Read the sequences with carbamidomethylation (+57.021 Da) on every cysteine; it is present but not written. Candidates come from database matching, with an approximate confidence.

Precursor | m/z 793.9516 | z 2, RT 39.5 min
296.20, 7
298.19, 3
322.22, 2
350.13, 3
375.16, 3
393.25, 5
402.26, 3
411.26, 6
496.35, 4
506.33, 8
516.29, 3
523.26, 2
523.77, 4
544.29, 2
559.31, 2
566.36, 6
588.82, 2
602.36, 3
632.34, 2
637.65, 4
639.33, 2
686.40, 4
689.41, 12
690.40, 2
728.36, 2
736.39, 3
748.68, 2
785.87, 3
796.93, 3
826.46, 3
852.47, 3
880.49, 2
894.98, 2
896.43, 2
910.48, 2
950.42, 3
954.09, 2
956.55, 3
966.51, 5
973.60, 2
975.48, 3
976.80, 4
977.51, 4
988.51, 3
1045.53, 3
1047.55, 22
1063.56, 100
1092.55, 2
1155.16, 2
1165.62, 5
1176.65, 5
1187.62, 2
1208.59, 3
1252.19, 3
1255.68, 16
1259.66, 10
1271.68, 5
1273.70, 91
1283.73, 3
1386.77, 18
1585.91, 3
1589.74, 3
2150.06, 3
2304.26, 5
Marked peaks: nothing assigned
Call: not identified
Precursor neutral mass: 1585.889 Da

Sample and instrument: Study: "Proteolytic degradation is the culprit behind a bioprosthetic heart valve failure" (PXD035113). Sample: Homo sapiens. enzyme=trypsin. Measurements were performed with maXis as the instrument.